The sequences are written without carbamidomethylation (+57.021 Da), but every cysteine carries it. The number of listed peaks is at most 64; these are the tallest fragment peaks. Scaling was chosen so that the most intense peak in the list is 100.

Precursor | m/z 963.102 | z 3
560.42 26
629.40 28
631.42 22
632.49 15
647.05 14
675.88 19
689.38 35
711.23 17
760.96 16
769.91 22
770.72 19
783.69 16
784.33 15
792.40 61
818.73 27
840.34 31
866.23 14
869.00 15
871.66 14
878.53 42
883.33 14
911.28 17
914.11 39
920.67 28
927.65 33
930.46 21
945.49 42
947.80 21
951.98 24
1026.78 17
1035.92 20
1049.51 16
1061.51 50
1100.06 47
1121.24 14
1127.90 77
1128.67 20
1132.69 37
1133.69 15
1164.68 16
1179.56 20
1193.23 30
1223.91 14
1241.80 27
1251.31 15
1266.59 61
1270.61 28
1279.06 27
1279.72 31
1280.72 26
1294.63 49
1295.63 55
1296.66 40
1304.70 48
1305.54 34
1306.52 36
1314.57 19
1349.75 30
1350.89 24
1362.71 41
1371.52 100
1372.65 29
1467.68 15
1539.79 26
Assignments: {"y6": 560.42, "y7 +E": 689.38, "y8 +E": 818.73, "y9 +E": 947.80, "y10 +N": 1061.51, "y11 +A": 1132.69, "y12++ +C": 647.05, "y13 +G": 1349.75, "y14++ +A": 711.23, "y15++ +Y": 792.40, "y16++ +F": 866.23, "y21++": 1127.90, "y22++ +M": 1193.23, "y23++ +F": 1266.59, "b11": 1304.70, "b12 +Y": 1467.68, "b13++ +A": 769.91, "b15++ +GC": 878.53, "b16++ +A": 914.11, "b18++ +NE": 1035.92, "b19++ +E": 1100.06, "b20++ +E": 1164.68, "b23++ +TAG": 1279.06, "b25++ +AI": 1371.52, "y9-NH3": 930.46, "b13-H2O++": 760.96, "b22-H2O++": 1241.80, "y11 isotope": 1133.69, "b11 isotope": 1305.54, "y13 isotope": 1350.89}
Proposed sequence: ELLFMGDDHVFYAGCANEEETAGAIK (confidence 0.99)
Bonds covered: 16 of 25 | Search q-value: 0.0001 | Observed mass: 2886.284 Da

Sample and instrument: Species of origin: Eubacterium limosum. Recorded for this sample: strain: ATCC 8486; genome: CP019962.1; material: cells; treatment: gamma-butyrobetaine as growth substrate; dose: 50 mM; medium: defined anaerobic low salt medium. Proteolytic enzyme: trypsin. The instrument used was Orbitrap Fusion. Low-resolution MS/MS; allow 0.5 m/z on fragment masses.